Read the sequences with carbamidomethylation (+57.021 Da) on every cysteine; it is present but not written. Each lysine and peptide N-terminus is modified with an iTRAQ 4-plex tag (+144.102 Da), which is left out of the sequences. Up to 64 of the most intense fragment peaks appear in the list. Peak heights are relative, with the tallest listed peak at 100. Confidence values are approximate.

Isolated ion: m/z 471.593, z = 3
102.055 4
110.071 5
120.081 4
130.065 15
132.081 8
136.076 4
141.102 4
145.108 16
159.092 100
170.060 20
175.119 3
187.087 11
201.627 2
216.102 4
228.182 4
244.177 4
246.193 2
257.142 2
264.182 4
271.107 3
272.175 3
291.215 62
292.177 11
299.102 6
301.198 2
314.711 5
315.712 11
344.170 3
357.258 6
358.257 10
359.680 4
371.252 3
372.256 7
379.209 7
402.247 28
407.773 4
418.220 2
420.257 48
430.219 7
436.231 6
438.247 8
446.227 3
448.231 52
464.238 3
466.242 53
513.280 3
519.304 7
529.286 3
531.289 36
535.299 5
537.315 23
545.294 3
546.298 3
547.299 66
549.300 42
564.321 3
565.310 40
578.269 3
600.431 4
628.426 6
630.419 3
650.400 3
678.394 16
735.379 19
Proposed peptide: FSSVLWEEK, probability 99%
PTMs: only the fixed ones
Formula: C61[13C]6H101N13[15N]2O18
Matched intensity: 75%
Cleavages seen: 8 of 8
Order not shown by the fragments: none
Ions assigned:
102.055 4 imm E
110.071 5 ?
120.081 4 imm F
130.065 15 ?
132.081 8 ?
136.076 4 ?
141.102 4 ?
145.108 16 tag ion
159.092 100 imm W
170.060 20 ?
175.119 3 ?
187.087 11 ?
201.627 2 y2-H2O++
216.102 4 ?
228.182 4 ?
244.177 4 ?
246.193 2 ?
257.142 2 ?
264.182 4 a1+
271.107 3 ?
272.175 3 ?
291.215 62 y1+
292.177 11 b1+
299.102 6 ?
301.198 2 ?
314.711 5 ?
315.712 11 ?
344.170 3 ?
357.258 6 ?
358.257 10 ?
359.680 4 y4-NH3++
371.252 3 ?
372.256 7 ?
379.209 7 b2+
402.247 28 y2-H2O+
407.773 4 ?
418.220 2 ?
420.257 48 y2+
430.219 7 ?
436.231 6 ?
438.247 8 a3+
446.227 3 ?
448.231 52 b3-H2O+
464.238 3 ?
466.242 53 b3+
513.280 3 ?
519.304 7 ?
529.286 3 ?
531.289 36 y3-H2O+
535.299 5 ?
537.315 23 a4+
545.294 3 ?
546.298 3 ?
547.299 66 b4-H2O+
549.300 42 y3+
564.321 3 ?
565.310 40 b4+
578.269 3 ?
600.431 4 ?
628.426 6 ?
630.419 3 ?
650.400 3 a5+
678.394 16 b5+
735.379 19 y4+

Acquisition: Source organism: Mus musculus. Sample details: material: sperm; itraq mix: Cmtm4 knockout and wild type. Proteins were proteolysed with trypsin. Acquired on Q Exactive.